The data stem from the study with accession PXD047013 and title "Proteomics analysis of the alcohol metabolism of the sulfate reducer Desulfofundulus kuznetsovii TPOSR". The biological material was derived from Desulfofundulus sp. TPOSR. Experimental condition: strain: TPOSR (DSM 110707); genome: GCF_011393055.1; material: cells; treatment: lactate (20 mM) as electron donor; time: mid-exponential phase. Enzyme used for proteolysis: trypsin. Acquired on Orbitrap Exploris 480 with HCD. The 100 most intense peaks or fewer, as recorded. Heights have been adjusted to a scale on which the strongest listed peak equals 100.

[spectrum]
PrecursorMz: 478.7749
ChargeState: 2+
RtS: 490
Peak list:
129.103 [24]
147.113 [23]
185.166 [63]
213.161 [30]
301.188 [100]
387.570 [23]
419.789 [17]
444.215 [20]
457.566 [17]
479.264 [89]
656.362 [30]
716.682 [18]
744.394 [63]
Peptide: VLAEKDPGK, probability 90%
PTMs: none
Formula: C42H73N11O14
Theoretical neutral mass: 955.5338 Da
Backbone bonds with an ion: 3 of 8
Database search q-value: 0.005
Protein: Glyceraldehyde-3-phosphate dehydrogenase (SAMN02745219_00963, A0A1M6DLS5)
Order not shown by the fragments: V1-L2, A3-D6, P7-G8
Fragment annotation: 147.113 y1+, 301.188 y3+, 744.394 y7+, 213.161 b2+, 656.362 b6+, 129.103 y1-H2O+, 185.166 a2+